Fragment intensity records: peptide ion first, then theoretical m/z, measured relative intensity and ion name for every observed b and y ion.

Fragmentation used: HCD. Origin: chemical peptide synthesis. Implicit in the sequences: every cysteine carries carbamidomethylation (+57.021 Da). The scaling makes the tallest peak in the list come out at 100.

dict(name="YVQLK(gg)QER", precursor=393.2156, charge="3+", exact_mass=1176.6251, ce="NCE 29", peaks=[(432.220, 100, "y3"), (175.119, 55, "y1"), (304.162, 43, "y2"), (674.358, 39, "y4"), (787.442, 29, "y5"), (391.198, 27, "b3"), (263.139, 26, "b2"), (337.683, 13, "y4^2"), (394.225, 12, "y5^2"), (507.788, 8, "y7^2"), (915.501, 4, "y6"), (458.254, 3, "y6^2"), (504.282, 3, "b4")])

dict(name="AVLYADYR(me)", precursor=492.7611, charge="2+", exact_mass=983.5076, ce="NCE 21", peaks=[(814.409, 100, "y6"), (701.325, 93, "y5"), (171.113, 64, "b2"), (407.708, 64, "y6^2"), (538.262, 62, "y4"), (284.197, 37, "b3"), (352.198, 21, "y2"), (467.225, 13, "y3"), (447.260, 5, "b4"), (457.243, 4, "y7^2"), (351.166, 3, "y5^2"), (518.297, 2, "b5"), (633.324, 1, "b6")])

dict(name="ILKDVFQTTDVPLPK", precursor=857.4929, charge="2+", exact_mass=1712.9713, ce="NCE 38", peaks=[(244.166, 100, "y2"), (454.302, 36, "y4"), (470.297, 16, "b4"), (147.113, 14, "y1"), (553.371, 10, "y5"), (870.493, 7, "y8"), (1145.620, 7, "y10"), (569.366, 5, "b5"), (227.175, 4, "b2"), (357.250, 4, "y3"), (998.552, 4, "y9"), (716.434, 3, "b6"), (769.445, 3, "y7"), (1161.615, 3, "b10"), (1244.688, 3, "y11"), (1359.715, 3, "y12"), (355.270, 2, "b3"), (844.493, 1, "b7")])

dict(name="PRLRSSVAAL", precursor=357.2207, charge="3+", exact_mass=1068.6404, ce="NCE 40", peaks=[(132.102, 100, "y1"), (349.209, 82, "b6^2"), (398.743, 47, "b7^2"), (254.161, 24, "b2"), (434.262, 24, "b8^2"), (796.479, 22, "b7"), (262.177, 19, "b4^2"), (305.693, 15, "b5^2"), (203.139, 14, "y2"), (697.410, 13, "b6"), (867.516, 6, "b8"), (610.378, 3, "b5")])

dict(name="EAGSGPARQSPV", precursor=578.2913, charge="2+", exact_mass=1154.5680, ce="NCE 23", peaks=[(215.139, 100, "y2"), (941.444, 54, "b10"), (754.421, 26, "y7"), (478.251, 24, "y10^2"), (811.442, 24, "y8"), (955.496, 16, "y10"), (302.171, 14, "y3"), (586.331, 10, "y5"), (854.411, 10, "b9"), (406.225, 8, "y8^2"), (519.752, 8, "b11^2"), (345.140, 7, "b4"), (471.225, 7, "b10^2"), (201.087, 6, "b2"), (377.714, 6, "y7^2"), (898.474, 6, "y9"), (402.162, 5, "b5"), (449.741, 5, "y9^2"), (513.770, 5, "y11^2"), (726.353, 4, "b8"), (258.108, 3, "b3"), (430.230, 3, "y4"), (570.252, 3, "b7"), (657.368, 2, "y6")])

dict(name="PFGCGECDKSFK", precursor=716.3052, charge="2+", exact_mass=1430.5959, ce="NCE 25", peaks=[(667.779, 100, "y11^2"), (1187.482, 73, "y10"), (594.245, 69, "y10^2"), (245.128, 41, "b2"), (509.308, 35, "y4"), (923.302, 30, "b8"), (970.430, 27, "y8"), (381.213, 26, "y3"), (302.150, 19, "b3"), (147.113, 18, "y1"), (462.181, 17, "b4"), (294.181, 16, "y2"), (784.366, 16, "y6"), (1051.397, 15, "b9"), (1334.550, 15, "y11"), (648.245, 13, "b6"), (1130.460, 13, "y9"), (1285.498, 13, "b11"), (643.252, 12, "b11^2"), (565.734, 7, "y9^2"), (1138.429, 7, "b10"), (569.718, 5, "b10^2"), (624.335, 5, "y5"), (808.275, 5, "b7"), (519.202, 4, "b5"), (913.408, 4, "y7")])

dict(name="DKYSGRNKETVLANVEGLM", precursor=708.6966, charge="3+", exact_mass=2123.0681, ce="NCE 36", peaks=[(150.058, 100, "y1"), (788.908, 36, "b14^2"), (263.142, 22, "y2"), (731.886, 18, "b13^2"), (931.474, 17, "b17^2"), (244.129, 14, "b2"), (838.442, 12, "b15^2"), (696.367, 11, "b12^2"), (639.826, 10, "b11^2"), (709.371, 9, "y13^2"), (407.193, 8, "b3"), (320.164, 5, "y3"), (815.933, 5, "y15^2"), (590.291, 4, "b10^2"), (821.390, 3, "b7"), (902.963, 3, "b16^2"), (449.206, 2, "y4"), (494.225, 2, "b4"), (539.767, 2, "b9^2"), (707.347, 2, "b6"), (733.355, 2, "y7"), (949.485, 2, "b8"), (988.016, 2, "b18^2"), (1078.528, 2, "b9"), (1278.644, 2, "b11"), (475.246, 1, "b8^2")])

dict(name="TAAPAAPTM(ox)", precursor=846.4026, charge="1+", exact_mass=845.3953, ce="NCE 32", peaks=[(364.154, 100, "y3"), (435.191, 23, "y4"), (603.281, 18, "y6"), (267.101, 17, "y2"), (166.053, 14, "y1"), (412.219, 11, "b5"), (341.182, 8, "b4"), (483.256, 8, "b6"), (244.129, 5, "b3"), (674.318, 4, "y7"), (173.092, 3, "b2")])

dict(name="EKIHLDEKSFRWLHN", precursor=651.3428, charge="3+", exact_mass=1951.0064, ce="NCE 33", peaks=[(791.400, 100, "y12^2"), (722.870, 48, "y11^2"), (847.942, 43, "y13^2"), (371.229, 40, "b3"), (270.120, 37, "y2"), (133.061, 31, "y1"), (608.815, 26, "y9^2"), (666.328, 22, "y10^2"), (725.384, 21, "y5"), (736.399, 18, "b6"), (258.145, 16, "b2"), (544.293, 16, "y8^2"), (841.954, 16, "b13^2"), (959.485, 14, "y7"), (910.484, 13, "b14^2"), (508.288, 10, "b4")])

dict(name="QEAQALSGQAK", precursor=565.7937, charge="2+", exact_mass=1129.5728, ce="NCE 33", peaks=[(674.383, 100, "y7"), (490.262, 95, "y5"), (603.346, 75, "y6"), (873.479, 66, "y9"), (329.146, 38, "b3"), (403.230, 34, "y4"), (258.108, 31, "b2"), (218.150, 24, "y2"), (147.113, 23, "y1"), (802.442, 22, "y8"), (1002.521, 9, "y10"), (346.208, 7, "y3"), (984.474, 3, "b10"), (641.325, 2, "b6"), (728.357, 2, "b7")])

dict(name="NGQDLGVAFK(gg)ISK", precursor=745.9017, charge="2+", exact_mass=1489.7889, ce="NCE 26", peaks=[(963.562, 100, "y8"), (807.472, 62, "y6"), (1191.673, 47, "y10"), (688.880, 27, "y12^2"), (1076.646, 27, "y9"), (415.157, 25, "b4"), (234.145, 23, "y2"), (347.229, 21, "y3"), (589.367, 17, "y4"), (906.541, 17, "y7"), (147.113, 16, "y1"), (300.130, 15, "b3"), (660.370, 13, "y11^2"), (528.241, 10, "b5"), (1257.659, 10, "b11")])

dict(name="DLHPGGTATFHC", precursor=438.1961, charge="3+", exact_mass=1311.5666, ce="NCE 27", peaks=[(179.048, 100, "y1"), (366.177, 63, "b3"), (564.224, 51, "y4"), (316.107, 49, "y2"), (463.176, 37, "y3"), (577.273, 24, "b6"), (678.321, 22, "b7"), (635.261, 15, "y5"), (282.615, 11, "y4^2"), (229.118, 10, "b2"), (749.358, 8, "b8"), (793.330, 6, "y7")])

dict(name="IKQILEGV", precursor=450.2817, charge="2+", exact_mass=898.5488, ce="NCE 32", peaks=[(118.086, 100, "y1"), (175.108, 99, "y2"), (370.245, 52, "b3"), (483.329, 46, "b4"), (786.472, 29, "y7"), (242.186, 28, "b2"), (658.377, 18, "y6"), (596.413, 15, "b5"), (782.477, 15, "b7"), (725.456, 14, "b6"), (304.150, 10, "y3"), (417.234, 9, "y4")])